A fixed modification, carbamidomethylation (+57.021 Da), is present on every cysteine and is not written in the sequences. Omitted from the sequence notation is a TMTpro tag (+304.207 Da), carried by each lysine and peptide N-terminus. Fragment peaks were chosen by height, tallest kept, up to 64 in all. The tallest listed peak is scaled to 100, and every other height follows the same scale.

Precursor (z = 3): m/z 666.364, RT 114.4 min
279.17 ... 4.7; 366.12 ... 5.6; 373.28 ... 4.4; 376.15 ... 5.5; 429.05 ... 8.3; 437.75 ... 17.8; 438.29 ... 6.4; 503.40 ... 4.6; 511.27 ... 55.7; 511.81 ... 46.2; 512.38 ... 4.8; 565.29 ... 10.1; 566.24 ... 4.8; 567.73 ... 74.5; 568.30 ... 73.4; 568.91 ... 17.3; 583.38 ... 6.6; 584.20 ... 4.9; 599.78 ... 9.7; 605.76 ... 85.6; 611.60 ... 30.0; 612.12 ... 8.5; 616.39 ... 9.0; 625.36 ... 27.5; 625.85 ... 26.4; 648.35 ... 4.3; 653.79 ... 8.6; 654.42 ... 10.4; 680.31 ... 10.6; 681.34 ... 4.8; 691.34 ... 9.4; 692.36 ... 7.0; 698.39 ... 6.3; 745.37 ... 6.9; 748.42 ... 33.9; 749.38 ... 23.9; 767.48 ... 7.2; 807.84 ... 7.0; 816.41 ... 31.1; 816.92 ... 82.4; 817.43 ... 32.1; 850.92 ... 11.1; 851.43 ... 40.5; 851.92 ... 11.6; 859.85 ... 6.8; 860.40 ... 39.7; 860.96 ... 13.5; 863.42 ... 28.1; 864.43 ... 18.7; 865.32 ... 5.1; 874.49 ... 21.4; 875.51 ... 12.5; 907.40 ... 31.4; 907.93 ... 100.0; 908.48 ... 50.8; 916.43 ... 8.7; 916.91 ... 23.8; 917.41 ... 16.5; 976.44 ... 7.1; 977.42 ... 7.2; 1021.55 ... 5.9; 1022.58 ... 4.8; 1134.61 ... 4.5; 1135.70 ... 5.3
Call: VVIEEFLDGPEVSLF
Confidence in the match: highly likely, 90%
Alternative assignments: none in contention
PTMs: only the fixed ones
Chemical formula: C88[13C]7H146N16[15N]2O28
Intensity explained: 37%
Bond coverage: 11 of 14
Matched peaks: 279.17 is y2; 366.12 is y3; 376.15 is a1; 503.40 is b2; 567.73 is b7^2+; 616.39 is b3; 625.36 is b8^2+; 653.79 is b9^2+; 691.34 is y6; 745.37 is b4; 748.42 is y7; 816.92 is b12^2+; 850.92 is b13-18^2+; 860.40 is b13^2+; 863.42 is y8; 864.43 is y8 13C; 874.49 is b5; 875.51 is b5 13C; 907.40 is b14-18^2+; 916.91 is b14^2+; 976.44 is y9; 1021.55 is b6; 1022.58 is b6 13C; 1134.61 is b7

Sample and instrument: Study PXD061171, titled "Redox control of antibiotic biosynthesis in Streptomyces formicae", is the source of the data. Species: Streptomyces formicae. Conditions of this sample: material: whole-cell biomass; medium: SFM agar; time: 5 days growth. Digestion was done with trypsin. Acquired on Orbitrap Eclipse with CID. Low-resolution MS/MS; allow 0.5 m/z on fragment masses.